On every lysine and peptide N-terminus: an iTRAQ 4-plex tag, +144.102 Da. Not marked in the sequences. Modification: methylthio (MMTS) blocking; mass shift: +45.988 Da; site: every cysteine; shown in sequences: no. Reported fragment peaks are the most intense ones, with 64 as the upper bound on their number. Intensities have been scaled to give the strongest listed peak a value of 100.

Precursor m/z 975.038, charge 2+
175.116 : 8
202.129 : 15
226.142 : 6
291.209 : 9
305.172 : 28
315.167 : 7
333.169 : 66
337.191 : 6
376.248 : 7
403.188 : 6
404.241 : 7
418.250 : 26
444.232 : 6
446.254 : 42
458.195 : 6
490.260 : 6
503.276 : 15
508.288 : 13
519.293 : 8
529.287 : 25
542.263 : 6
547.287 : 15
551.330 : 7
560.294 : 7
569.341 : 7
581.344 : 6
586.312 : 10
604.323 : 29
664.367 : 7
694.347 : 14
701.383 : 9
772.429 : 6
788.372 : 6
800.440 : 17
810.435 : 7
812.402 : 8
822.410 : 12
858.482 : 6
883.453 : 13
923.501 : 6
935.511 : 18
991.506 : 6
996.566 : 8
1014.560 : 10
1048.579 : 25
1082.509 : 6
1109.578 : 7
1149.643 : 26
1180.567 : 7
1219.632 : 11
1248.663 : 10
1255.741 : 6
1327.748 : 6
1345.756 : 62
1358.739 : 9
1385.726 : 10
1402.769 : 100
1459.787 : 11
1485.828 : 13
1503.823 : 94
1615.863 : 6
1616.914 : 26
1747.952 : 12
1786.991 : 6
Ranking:
* GMLTGPVTILQWSFVR - 99%
Mods: only the fixed ones; Calculated mass: 1948.0726 Da; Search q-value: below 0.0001; Taxon: Acidithiobacillus ferrooxidans; Neutral mass: 1948.061 Da
Peak identities: 175.116 y1, 202.129 b1, 305.172 a2, 333.169 b2, 446.254 b3, 508.288 y4, 529.287 b4-H2O, 586.312 b5-H2O, 604.323 b5, 664.367 y11-H2O^2, 701.383 b6, 800.440 b7, 822.410 y6, 935.511 y7, 996.566 b9-H2O, 1014.560 b9, 1048.579 y8, 1149.643 y9, 1255.741 b11, 1327.748 y11-H2O, 1345.756 y11, 1402.769 y12, 1485.828 y13-H2O, 1503.823 y13, 1616.914 y14, 1747.952 y15

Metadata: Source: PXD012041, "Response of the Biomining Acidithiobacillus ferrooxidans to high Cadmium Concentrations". The biological material was derived from Acidithiobacillus ferrooxidans ATCC 53993. Sample details: strain: ATCC 53993; material: cells; itraq mix: control (114), adapted to 100 mM CdSO4 (115), 60 min shock in 75 mM CdSO4 (116). Digestion: trypsin. Instrument for these spectra: TripleTOF 5600.